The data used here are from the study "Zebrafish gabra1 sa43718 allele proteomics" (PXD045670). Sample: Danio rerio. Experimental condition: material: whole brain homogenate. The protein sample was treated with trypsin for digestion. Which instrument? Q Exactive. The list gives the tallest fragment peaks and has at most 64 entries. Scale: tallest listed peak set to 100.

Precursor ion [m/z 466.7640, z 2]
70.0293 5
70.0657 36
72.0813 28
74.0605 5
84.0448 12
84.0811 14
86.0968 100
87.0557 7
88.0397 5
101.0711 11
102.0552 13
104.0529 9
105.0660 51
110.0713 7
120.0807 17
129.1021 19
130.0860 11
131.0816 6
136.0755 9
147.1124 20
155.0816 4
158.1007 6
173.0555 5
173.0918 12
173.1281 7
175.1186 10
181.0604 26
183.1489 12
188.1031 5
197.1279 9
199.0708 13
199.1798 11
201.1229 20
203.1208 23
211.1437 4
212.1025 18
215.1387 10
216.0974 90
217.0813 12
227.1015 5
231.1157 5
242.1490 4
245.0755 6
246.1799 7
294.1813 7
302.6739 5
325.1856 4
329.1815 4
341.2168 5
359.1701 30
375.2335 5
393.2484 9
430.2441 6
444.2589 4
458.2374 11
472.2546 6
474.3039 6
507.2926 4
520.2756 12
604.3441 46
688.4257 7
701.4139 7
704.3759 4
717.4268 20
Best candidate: SQLPNFVK
Probability correct: 99%
Mods: none | Molecular formula: C43H69N11O12 | Mass error: +0.8 ppm | Share of listed intensity explained: 62% | Bonds covered: 6 of 7 | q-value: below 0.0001 | Species: Danio rerio | Measured neutral mass: 931.513 Da
Fragment assignments: 86.0968: immonium L/I, 216.0974: b2, 604.3441: y5, 70.0657: immonium P, 359.1701: PNF internal, 72.0813: immonium V, 717.4268: y6, 147.1124: y1, 129.1021: y1-H2O, 212.1025: PN internal, 120.0807: immonium F, 84.0811: immonium K-NH3, 199.0708: b2-NH3, 183.1489: LP-CO internal, 84.0448: immonium Q-NH3, 130.0860: y1-NH3, 101.0711: immonium Q, 458.2374: PNFV internal, 393.2484: y3, 87.0557: immonium N, 246.1799: y2, 472.2546: LPNF internal, 188.1031: a2, 302.6739: y5^2, 507.2926: y4, 329.1815: b3, 325.1856: LPN internal, 211.1437: LP internal, 242.1490: QL internal